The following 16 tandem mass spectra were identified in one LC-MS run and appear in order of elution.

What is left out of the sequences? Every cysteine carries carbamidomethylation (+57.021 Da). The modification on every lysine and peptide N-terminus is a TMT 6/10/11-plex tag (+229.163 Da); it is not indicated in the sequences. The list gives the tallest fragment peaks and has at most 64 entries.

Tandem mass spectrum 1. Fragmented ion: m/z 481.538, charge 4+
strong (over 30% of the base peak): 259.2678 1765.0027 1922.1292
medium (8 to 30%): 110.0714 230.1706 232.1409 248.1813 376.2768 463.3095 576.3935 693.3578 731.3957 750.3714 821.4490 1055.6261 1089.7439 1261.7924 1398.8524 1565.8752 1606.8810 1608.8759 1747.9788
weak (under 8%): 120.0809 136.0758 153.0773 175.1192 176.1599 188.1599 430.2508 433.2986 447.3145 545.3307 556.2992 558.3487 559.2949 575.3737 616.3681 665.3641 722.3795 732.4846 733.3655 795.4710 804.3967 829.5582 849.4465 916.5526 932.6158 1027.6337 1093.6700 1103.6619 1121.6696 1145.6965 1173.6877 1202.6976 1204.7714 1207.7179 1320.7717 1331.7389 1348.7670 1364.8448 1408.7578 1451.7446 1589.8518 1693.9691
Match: EAEKRFEQAK
How sure: probable, 90%
Source protein: Probable superoxide dismutase [Fe] (sodF, O35023) | Order not shown by the fragments: E1-A2, R5-E7
Assigned peaks: 120.08 immonium F, 230.17 intact tag, 376.28 y1, 430.25 b2, 447.31 y2, 558.35 y3-NH3, 559.29 b3, 575.37 y3, 916.55 b4, 1055.63 b5-NH3, 1202.70 b6-NH3, 1320.77 a7, 1331.74 b7-NH3, 1348.77 b7, 1364.84 y7

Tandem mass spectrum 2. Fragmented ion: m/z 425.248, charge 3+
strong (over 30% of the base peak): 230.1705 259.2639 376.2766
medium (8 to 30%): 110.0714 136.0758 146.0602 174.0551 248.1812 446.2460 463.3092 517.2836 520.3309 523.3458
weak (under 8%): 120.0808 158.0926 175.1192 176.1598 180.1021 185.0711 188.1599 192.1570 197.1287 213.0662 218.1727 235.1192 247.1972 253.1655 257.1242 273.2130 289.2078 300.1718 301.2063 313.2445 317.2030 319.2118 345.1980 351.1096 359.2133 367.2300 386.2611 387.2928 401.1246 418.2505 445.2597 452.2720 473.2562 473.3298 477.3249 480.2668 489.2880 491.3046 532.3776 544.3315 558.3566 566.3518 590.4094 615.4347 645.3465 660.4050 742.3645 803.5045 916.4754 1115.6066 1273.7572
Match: DTAPHFK
How sure: confident, 99%
Source protein: Uncharacterized protein YhaZ (yhaZ, O07541) | Order not shown by the fragments: none
Assigned peaks: 110.07 immonium H, 120.08 immonium F, 230.17 intact tag, 317.20 a1, 345.20 b1, 376.28 y1, 418.25 a2, 446.25 b2, 489.29 a3, 517.28 b3, 523.35 y2, 660.41 y3

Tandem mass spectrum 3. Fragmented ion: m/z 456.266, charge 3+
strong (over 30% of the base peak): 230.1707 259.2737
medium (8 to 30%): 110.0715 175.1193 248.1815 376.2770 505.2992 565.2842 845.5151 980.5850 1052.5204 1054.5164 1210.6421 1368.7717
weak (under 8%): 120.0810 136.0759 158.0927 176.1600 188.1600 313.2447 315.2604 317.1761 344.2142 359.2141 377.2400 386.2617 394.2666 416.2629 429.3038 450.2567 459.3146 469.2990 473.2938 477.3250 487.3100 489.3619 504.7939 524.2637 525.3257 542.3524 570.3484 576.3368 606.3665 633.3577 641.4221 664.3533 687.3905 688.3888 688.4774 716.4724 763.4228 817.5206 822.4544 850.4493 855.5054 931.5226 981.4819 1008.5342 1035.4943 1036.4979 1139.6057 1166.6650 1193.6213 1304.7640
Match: FQAGQETK
How sure: probable, 90%
Source protein: Glycine--tRNA ligase beta subunit (glyS, P54381) | Order not shown by the fragments: none
Assigned peaks: 120.08 immonium F, 230.17 intact tag, 376.28 y1, 377.24 b1, 450.26 precursor-H2O+++, 459.31 y2-H2O, 477.33 y2, 505.30 b2, 576.34 b3, 606.37 y3, 633.36 b4

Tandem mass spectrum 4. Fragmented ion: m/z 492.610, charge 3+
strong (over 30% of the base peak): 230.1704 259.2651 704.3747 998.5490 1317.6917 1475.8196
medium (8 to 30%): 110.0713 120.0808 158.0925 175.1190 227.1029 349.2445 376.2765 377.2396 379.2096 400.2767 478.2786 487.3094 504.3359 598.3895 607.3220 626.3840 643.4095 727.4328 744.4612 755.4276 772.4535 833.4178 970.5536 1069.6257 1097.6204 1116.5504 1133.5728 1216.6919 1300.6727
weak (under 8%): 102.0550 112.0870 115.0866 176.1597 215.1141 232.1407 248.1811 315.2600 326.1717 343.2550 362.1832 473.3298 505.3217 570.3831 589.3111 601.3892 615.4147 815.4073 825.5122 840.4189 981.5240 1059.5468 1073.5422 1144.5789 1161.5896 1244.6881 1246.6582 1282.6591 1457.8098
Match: LGSREPEVFGR
How sure: confident, 99%
Source protein: 3-dehydroquinate dehydratase (yqhS, P54517) | Order not shown by the fragments: none
Assigned peaks: 102.06 immonium E, 112.09 immonium R-NH3, 120.08 immonium F, 158.09 y1-NH3, 175.12 y1, 215.11 y2-NH3, 227.10 internal-EP, 230.17 intact tag, 232.14 y2, 315.26 a1, 326.17 internal-PEV, 343.26 b1, 362.18 y3-NH3, 379.21 y3, 400.28 b2, 478.28 y4, 487.31 b3, 589.31 y5-H2O, 607.32 y5, 615.41 a4, 626.38 b4-NH3, 643.41 b4, 704.37 y6, 744.46 a5, 755.43 b5-NH3, 772.45 b5, 815.41 y7-H2O, 833.42 y7, 970.55 a7, 981.52 b7-NH3, 998.55 b7, 1069.63 a8, 1097.62 b8, 1116.55 y10-NH3, 1133.57 y10, 1216.69 a9, 1244.69 b9, 1475.82 precursor

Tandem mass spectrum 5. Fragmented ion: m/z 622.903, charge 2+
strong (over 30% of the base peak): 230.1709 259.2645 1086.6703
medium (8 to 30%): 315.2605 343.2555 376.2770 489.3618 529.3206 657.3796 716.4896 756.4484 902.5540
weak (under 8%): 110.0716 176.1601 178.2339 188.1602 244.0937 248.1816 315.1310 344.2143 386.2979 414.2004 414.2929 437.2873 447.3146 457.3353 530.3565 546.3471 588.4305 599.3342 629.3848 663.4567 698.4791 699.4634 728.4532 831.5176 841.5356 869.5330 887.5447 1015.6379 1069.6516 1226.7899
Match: LADQVLK
How sure: confident, 99%
Source protein: RNA-binding protein KhpB (khpB, Q01620) | Order not shown by the fragments: none
Assigned peaks: 230.17 intact tag, 244.09 internal-DQ, 315.13 internal-ADQ, 315.26 a1, 343.26 b1, 376.28 y1, 386.30 a2, 414.20 internal-ADQV, 414.29 b2, 489.36 y2, 529.32 b3, 588.43 y3, 629.38 a4, 657.38 b4, 698.48 y4-H2O, 699.46 y4-NH3, 716.49 y4, 728.45 a5, 756.45 b5, 831.52 y5, 841.54 a6, 869.53 b6, 902.55 y6

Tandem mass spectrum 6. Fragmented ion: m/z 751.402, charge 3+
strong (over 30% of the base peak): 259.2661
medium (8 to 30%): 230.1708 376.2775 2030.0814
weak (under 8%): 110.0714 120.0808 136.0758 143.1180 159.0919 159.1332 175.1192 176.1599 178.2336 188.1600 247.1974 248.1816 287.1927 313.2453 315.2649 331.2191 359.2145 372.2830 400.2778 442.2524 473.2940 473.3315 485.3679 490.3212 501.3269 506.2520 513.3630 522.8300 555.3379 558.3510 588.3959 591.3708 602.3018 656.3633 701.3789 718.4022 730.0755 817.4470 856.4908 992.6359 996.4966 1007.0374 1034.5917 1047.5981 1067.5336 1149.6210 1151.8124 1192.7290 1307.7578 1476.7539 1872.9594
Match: EM(ox)IYYDAEQMKK
How sure: probable, 90%
Source protein: Spore coat protein S (cotS, P46914) | Order not shown by the fragments: A7-E8, Q9-K11
Assigned peaks: 136.08 immonium Y, 230.17 intact tag, 331.22 a1, 359.21 b1, 376.28 y1, 442.25 b2-CH4SO, 506.25 b2, 555.34 b3-CH4SO, 718.40 b4-CH4SO, 730.08 precursor-CH4SO+++, 817.45 y9++, 992.64 y4, 996.50 b6-CH4SO, 1067.53 b7-CH4SO, 1192.73 y6, 1307.76 y7

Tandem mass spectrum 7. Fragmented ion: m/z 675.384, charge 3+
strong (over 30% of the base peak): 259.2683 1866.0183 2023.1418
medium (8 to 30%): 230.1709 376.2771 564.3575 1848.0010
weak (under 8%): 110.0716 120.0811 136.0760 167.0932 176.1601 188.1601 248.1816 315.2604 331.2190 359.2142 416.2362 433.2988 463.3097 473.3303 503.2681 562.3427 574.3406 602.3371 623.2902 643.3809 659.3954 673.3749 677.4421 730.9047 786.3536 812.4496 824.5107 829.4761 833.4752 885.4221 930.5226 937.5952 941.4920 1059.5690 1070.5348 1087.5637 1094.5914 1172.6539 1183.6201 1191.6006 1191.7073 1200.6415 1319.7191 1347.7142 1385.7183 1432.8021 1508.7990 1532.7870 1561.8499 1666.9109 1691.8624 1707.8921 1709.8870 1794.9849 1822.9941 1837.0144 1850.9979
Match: ESGVAREELFITSK
How sure: confident, 99%
Source protein: Glyoxal reductase (yvgN, O32210) | Order not shown by the fragments: S2-G3
Assigned peaks: 120.08 immonium F, 230.17 intact tag, 331.22 a1, 359.21 b1, 376.28 y1, 463.31 y2, 503.27 b3, 564.36 y3, 574.34 a4, 602.34 b4, 673.37 b5, 677.44 y4, 730.90 b11++, 812.45 b6-NH3, 824.51 y5, 829.48 b6, 833.48 y13++, 937.60 y6, 941.49 b7-NH3, 1059.57 a8, 1070.53 b8-NH3, 1087.56 b8, 1172.65 a9, 1183.62 b9-NH3, 1200.64 b9, 1319.72 a10, 1347.71 b10, 1561.85 b12

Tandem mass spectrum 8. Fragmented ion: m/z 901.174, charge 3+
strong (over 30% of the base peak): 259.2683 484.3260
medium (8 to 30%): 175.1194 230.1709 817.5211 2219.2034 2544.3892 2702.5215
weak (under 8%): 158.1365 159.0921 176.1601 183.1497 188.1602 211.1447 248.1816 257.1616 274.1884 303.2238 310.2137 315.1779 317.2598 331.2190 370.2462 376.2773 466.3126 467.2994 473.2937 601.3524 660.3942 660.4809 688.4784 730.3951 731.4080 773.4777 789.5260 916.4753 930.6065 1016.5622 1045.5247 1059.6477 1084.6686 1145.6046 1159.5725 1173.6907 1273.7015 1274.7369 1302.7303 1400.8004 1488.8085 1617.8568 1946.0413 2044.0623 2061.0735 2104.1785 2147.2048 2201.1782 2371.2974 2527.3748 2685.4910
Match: TKEIENEWEQKDPLVR
How sure: confident, 99%
Source protein: Pyruvate dehydrogenase E1 component subunit alpha (pdhA, P21881) | Order not shown by the fragments: Q10-D12, P13-L14
Assigned peaks: 159.09 immonium W, 175.12 y1, 230.17 intact tag, 257.16 y2-NH3, 274.19 y2, 303.22 a1, 310.21 internal-PLV, 331.22 b1, 370.25 y3-NH3, 466.31 y4-H2O, 467.30 y4-NH3, 484.33 y4, 601.35 internal-QKD, 660.48 a2, 688.48 b2, 730.40 internal-EQKD, 789.53 a3, 817.52 b3, 930.61 b4, 1059.65 b5, 1084.67 y7, 1173.69 b6, 1274.74 a7, 1302.73 b7, 1488.81 b8, 1617.86 b9, 2201.18 b12-NH3, 2371.30 y15

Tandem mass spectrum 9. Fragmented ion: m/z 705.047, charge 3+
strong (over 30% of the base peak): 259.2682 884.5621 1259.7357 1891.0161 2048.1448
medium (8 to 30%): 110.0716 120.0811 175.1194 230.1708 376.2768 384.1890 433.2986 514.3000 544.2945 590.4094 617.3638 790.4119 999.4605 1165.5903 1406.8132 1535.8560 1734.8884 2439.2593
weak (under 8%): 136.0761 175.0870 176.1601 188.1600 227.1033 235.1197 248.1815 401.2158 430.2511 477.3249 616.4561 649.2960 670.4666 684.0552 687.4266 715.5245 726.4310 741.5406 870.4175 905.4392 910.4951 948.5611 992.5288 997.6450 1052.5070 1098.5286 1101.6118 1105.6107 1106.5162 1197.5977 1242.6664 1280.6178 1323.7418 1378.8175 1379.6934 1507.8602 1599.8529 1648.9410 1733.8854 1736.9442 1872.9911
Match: M(ox)KVDLFDFELPER
How sure: probable, 90%
Source protein: S-adenosylmethionine:tRNA ribosyltransferase-isomerase (queA, O32054) | Order not shown by the fragments: F8-E9, P11-E12
Assigned peaks: 120.08 immonium F, 175.12 y1, 230.17 intact tag, 384.19 y3-NH3, 401.22 y3, 514.30 y4, 670.47 b2-CH4SO, 790.41 y6, 884.56 b4-CH4SO, 905.44 y7, 948.56 b4, 997.65 b5-CH4SO, 1052.51 y8, 1165.59 y9, 1259.74 b7-CH4SO, 1280.62 y10, 1323.74 b7, 1379.69 y11, 1406.81 b8-CH4SO, 1535.86 b9-CH4SO, 1599.85 b9, 1648.94 b10-CH4SO, 1736.94 y12

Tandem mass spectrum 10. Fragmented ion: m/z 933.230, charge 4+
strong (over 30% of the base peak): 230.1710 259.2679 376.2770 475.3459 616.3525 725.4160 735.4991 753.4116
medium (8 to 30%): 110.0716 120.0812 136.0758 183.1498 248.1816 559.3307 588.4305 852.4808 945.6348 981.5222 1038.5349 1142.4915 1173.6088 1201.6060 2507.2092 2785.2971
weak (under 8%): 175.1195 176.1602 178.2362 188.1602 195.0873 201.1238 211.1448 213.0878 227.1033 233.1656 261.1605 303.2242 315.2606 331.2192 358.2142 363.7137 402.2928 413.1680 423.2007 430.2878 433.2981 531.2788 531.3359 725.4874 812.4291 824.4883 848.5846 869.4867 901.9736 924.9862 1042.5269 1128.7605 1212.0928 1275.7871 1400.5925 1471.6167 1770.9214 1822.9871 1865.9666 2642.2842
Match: TVEGHVEGYIAEEPRGEYGFGYDPIFIVK
How sure: probable, 90%
Source protein: dITP/XTP pyrophosphatase (ysnA, P94558) | Order not shown by the fragments: G8-Y9, I10-G21, Y22-D23
Assigned peaks: 110.07 immonium H, 120.08 immonium F, 136.08 immonium Y, 183.15 internal-PI-CO, 195.09 internal-GH, 211.14 internal-PI, 213.09 internal-DP, 227.10 internal-EP, 230.17 intact tag, 233.17 internal-IF-CO, 261.16 internal-IF, 303.22 a1, 331.22 b1, 358.21 internal-PIF, 376.28 y1, 402.29 a2, 423.20 internal-VEGH, 430.29 b2, 475.35 y2, 531.34 a3, 559.33 b3, 588.43 y3, 616.35 b4, 725.42 a5, 735.50 y4, 753.41 b5, 824.49 a6, 848.58 y5, 852.48 b6, 945.63 y6, 981.52 b7, 1173.61 a9, 1201.61 b9, 2507.21 b21, 2785.30 b23

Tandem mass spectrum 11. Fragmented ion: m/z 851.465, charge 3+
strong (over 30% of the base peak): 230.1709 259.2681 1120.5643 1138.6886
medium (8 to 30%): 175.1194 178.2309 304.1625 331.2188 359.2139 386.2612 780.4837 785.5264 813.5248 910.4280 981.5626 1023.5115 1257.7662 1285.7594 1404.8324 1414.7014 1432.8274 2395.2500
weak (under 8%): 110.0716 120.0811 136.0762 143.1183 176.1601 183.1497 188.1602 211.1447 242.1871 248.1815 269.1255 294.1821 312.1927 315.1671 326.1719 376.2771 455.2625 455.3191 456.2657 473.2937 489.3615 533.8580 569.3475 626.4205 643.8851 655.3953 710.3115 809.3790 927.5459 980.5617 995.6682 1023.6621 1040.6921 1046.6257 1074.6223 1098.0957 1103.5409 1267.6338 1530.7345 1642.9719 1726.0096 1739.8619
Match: EPKPLDFFPLTVNYEER
How sure: confident, 99%
Source protein: Polyribonucleotide nucleotidyltransferase (pnp, P50849) | Order not shown by the fragments: P4-L5, N13-E15
Assigned peaks: 120.08 immonium F, 136.08 immonium Y, 175.12 y1, 183.15 internal-PL-CO, 211.14 internal-PL, 230.17 intact tag, 294.18 internal-PLT-H2O, 304.16 y2, 312.19 internal-PLT, 315.17 internal-TVN, 326.17 internal-PLD, 331.22 a1, 359.21 b1, 455.32 internal-PK, 456.27 b2, 710.31 y5, 780.48 internal-PKPLD, 785.53 a3, 809.38 y6, 813.52 b3, 910.43 y7, 927.55 internal-PKPLDF, 995.67 a5, 1023.51 y8, 1023.66 b5, 1103.54 y9-NH3, 1120.56 y9, 1138.69 b6, 1257.77 a7, 1267.63 y10, 1285.76 b7, 1404.83 a8, 1414.70 y11, 1432.83 b8, 1642.97 b10, 1726.01 b11-H2O, 1739.86 y14

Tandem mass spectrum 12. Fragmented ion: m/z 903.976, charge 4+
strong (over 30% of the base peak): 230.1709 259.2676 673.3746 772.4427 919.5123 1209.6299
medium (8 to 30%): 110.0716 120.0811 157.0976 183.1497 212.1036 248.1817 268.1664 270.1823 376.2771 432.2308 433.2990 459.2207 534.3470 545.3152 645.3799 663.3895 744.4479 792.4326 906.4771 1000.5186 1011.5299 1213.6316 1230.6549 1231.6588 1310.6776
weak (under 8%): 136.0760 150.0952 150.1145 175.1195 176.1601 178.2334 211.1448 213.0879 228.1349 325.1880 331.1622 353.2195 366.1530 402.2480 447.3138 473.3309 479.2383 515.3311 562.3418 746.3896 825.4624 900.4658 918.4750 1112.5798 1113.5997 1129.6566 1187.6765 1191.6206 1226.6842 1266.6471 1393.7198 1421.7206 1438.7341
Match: SDLQVFPIGLGTNAVGGHNLYPNLNEETGK
How sure: probable, 90%
Source protein: Aldo-keto reductase IolS (iolS, P46336) | Order not shown by the fragments: S1-D2, P7-I8, G9-L20, P22-L24
Assigned peaks: 110.07 immonium H, 120.08 immonium F, 136.08 immonium Y, 157.10 internal-VG, 183.15 internal-PI-CO, 211.14 internal-PI, 212.10 internal-PN, 228.13 internal-QV, 230.17 intact tag, 268.17 internal-PIG, 325.19 internal-PNL, 366.15 internal-GGHN, 376.28 y1, 432.23 b2, 433.30 y2, 534.35 y3, 545.32 b3, 645.38 y4-H2O, 663.39 y4, 673.37 b4, 744.45 a5, 772.44 b5, 792.43 y5, 906.48 y6, 919.51 b6, 1129.66 b8, 1213.63 y9-NH3, 1230.65 y9, 1231.66 b22-H2O++, 1393.72 y10

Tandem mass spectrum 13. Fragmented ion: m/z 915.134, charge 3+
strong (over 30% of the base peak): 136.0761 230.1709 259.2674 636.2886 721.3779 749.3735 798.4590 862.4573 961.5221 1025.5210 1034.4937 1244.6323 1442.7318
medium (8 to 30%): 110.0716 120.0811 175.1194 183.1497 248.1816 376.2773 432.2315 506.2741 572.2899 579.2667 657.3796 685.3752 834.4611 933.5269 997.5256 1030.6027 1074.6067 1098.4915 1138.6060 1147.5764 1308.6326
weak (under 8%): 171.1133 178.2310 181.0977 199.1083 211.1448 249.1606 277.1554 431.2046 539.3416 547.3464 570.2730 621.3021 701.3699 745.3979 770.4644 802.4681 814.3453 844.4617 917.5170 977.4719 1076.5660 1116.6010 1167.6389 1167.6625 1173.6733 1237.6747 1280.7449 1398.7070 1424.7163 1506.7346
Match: SDM(ox)GILYLVPTPIGNLEDM(ox)TFR
How sure: confident, 99%
Source protein: Ribosomal RNA small subunit methyltransferase I (rsmI, P37544) | Order not shown by the fragments: S1-D2, P10-T11, P12-I13, G14-L16, E17-D18, M19-F21
Assigned peaks: 120.08 immonium F, 136.08 immonium Y, 171.11 internal-GI, 175.12 y1, 181.10 internal-PT-H2O, 183.15 internal-PI-CO, 199.11 internal-PT, 211.14 internal-PI, 230.17 intact tag, 249.16 internal-LY-CO, 277.16 internal-LY, 432.23 b2, 506.27 y4-CH4SO, 570.27 y4, 572.29 b4-CH4SO, 579.27 b3, 621.30 y5-CH4SO, 636.29 b4, 685.38 b5-CH4SO, 721.38 a5, 749.37 b5, 798.46 b6-CH4SO, 814.35 y6, 834.46 a6, 862.46 b6, 961.52 b7-CH4SO, 977.47 y8-CH4SO, 997.53 a7, 1025.52 b7, 1034.49 y9-CH4SO, 1074.61 b8-CH4SO, 1098.49 y9, 1138.61 b8, 1147.58 y20-H2O++, 1173.67 b9-CH4SO, 1237.67 b9, 1244.63 y11-CH4SO, 1308.63 y11, 1442.73 y13-CH4SO, 1506.73 y13

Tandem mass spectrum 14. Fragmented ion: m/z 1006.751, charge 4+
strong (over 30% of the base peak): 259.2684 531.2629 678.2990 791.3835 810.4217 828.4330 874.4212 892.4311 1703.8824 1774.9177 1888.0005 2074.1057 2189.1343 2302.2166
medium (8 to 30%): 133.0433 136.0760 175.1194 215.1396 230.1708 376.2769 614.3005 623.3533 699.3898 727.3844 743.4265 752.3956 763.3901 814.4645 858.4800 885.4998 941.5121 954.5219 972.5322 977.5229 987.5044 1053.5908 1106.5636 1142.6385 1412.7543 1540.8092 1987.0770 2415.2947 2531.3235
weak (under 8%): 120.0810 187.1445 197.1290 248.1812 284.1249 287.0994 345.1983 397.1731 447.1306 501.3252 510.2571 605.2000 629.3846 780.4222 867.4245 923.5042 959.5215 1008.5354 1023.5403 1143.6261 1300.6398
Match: DADM(ox)ITITGCGNDLIDSVLAYQTSKDETIFSR
How sure: confident, 99%
Source protein: Spore germination lipase LipC (lipC, P42969) | Order not shown by the fragments: A2-D3, I7-T8, G9-D13, T23-K25, T28-S31
Assigned peaks: 120.08 immonium F, 133.04 immonium C(cam), 136.08 immonium Y, 175.12 y1, 187.14 internal-IT-CO, 197.13 internal-IT-H2O, 215.14 internal-IT, 230.17 intact tag, 287.10 internal-GND, 345.20 b1, 447.13 internal-CGND, 531.26 b3, 614.30 b4-CH4SO, 623.35 y5, 678.30 b4, 727.38 b5-CH4SO, 752.40 y6, 763.39 a5, 791.38 b5, 828.43 b6-CH4SO, 867.42 y7, 874.42 b6-H2O, 892.43 b6, 941.51 b7-CH4SO, 987.50 b7-H2O, 1106.56 b8, 1412.75 y10, 1540.81 y11, 1703.88 y12, 1774.92 y13, 1888.00 y14, 1987.08 y15, 2074.11 y16, 2189.13 y17, 2302.22 y18, 2415.29 y19

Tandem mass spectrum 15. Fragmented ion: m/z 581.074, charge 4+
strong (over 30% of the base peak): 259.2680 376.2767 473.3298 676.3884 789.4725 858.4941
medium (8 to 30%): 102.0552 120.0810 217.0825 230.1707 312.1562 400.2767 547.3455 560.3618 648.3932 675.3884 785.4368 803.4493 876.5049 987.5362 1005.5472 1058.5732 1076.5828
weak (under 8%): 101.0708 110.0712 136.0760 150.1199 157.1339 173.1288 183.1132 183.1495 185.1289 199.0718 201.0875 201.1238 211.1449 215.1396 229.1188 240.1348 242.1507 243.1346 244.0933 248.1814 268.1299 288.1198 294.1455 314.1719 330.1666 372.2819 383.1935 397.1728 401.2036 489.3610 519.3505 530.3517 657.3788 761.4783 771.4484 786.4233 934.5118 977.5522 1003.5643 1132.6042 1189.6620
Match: GIFELSEAIESLQDSPK
How sure: confident, 99%
Source protein: Putative teichuronic acid biosynthesis glycosyltransferase TuaC (tuaC, O32272) | Order not shown by the fragments: G1-I2, S11-L12
Assigned peaks: 101.07 immonium Q, 102.06 immonium E, 120.08 immonium F, 157.13 internal-AI-CO, 173.13 internal-LS-CO, 183.11 internal-LS-H2O, 185.13 internal-AI, 199.07 internal-SE-H2O, 201.09 internal-EA, 201.12 internal-LS, 215.14 internal-EL-CO, 217.08 internal-SE, 230.17 intact tag, 242.15 internal-LQ, 243.13 internal-EL, 244.09 internal-QD, 288.12 internal-SEA, 312.16 internal-ELS-H2O, 314.17 internal-EAI, 330.17 internal-ELS, 372.28 a2, 376.28 y1, 400.28 b2, 401.20 internal-LSEA, 473.33 y2, 519.35 a3, 547.35 b3, 560.36 y3, 648.39 a4, 657.38 y4-H2O, 675.39 y4, 676.39 b4, 761.48 a5, 785.44 y5-H2O, 786.42 y5-NH3, 789.47 b5, 803.45 y5, 858.49 b6-H2O, 876.50 b6, 977.55 a7, 987.54 b7-H2O, 1003.56 y7, 1005.55 b7, 1058.57 b8-H2O, 1076.58 b8, 1132.60 y8, 1189.66 b9

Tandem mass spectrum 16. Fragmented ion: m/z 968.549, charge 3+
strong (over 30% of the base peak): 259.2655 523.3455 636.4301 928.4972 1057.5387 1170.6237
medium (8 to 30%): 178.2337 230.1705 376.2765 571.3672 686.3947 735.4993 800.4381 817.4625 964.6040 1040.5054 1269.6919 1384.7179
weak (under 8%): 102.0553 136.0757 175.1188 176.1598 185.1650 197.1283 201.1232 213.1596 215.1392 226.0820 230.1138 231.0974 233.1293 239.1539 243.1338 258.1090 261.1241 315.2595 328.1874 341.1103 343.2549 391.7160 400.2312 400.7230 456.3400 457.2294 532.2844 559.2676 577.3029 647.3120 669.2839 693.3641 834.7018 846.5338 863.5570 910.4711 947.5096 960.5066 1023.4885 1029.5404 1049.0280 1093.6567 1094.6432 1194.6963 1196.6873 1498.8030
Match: ILDDNQELVDIVITETQVLFK
How sure: confident, 99%
Source protein: Beta sliding clamp (dnaN, P05649) | Order not shown by the fragments: I11-I13
Assigned peaks: 102.06 immonium E, 185.17 internal-LV-CO, 197.13 internal-IT-H2O, 213.16 internal-LV, 215.14 internal-IT, 230.11 internal-TQ, 230.17 intact tag, 231.10 internal-TE, 243.13 internal-EL, 258.11 internal-QE, 315.26 a1, 328.19 internal-LVD, 343.25 b1, 376.28 y1, 456.34 b2, 457.23 internal-ELVD, 523.35 y2, 571.37 b3, 636.43 y3, 686.39 b4, 735.50 y4, 800.44 b5, 846.53 y5-NH3, 863.56 y5, 928.50 b6, 964.60 y6, 1029.54 a7, 1040.51 b7-NH3, 1057.54 b7, 1093.66 y7, 1170.62 b8, 1194.70 y8, 1269.69 b9, 1384.72 b10

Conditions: The sample under study is from Bacillus subtilis PY79. Conditions of this sample: strain: PY79; material: mature spores; extract: high pH reversed-phase peptide fraction; fraction: 4. Proteolysis was carried out with trypsin. The experiment used Orbitrap Fusion as its mass spectrometer.